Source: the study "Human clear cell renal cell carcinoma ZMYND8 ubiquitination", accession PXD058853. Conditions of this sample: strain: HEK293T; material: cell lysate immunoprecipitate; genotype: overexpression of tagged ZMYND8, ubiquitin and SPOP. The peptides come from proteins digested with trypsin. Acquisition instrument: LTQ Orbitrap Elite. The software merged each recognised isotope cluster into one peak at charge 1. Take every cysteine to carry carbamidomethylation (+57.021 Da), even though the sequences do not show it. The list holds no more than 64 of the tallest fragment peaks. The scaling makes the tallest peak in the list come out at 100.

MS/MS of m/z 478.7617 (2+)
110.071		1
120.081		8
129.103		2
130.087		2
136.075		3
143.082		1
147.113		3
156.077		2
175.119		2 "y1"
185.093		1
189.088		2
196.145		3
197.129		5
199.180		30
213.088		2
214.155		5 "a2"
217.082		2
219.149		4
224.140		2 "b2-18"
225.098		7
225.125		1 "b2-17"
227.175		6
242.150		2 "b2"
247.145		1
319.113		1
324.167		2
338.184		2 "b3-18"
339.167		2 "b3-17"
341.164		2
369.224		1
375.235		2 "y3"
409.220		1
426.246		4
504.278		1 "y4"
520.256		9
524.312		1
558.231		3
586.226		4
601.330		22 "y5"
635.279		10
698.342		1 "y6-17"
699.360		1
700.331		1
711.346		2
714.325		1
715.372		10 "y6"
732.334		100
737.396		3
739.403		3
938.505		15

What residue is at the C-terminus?
Arginine, written R.

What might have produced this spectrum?
QLNPESIR
Probability: 0.99
Runners-up: nothing close

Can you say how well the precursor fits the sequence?
Error in ppm: +0.2 (calculated m/z 478.7616).

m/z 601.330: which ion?
The peak at m/z 601.330 is the ion y5, which here means the last 5 residues (PESIR), charge 1+.

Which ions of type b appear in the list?
b2.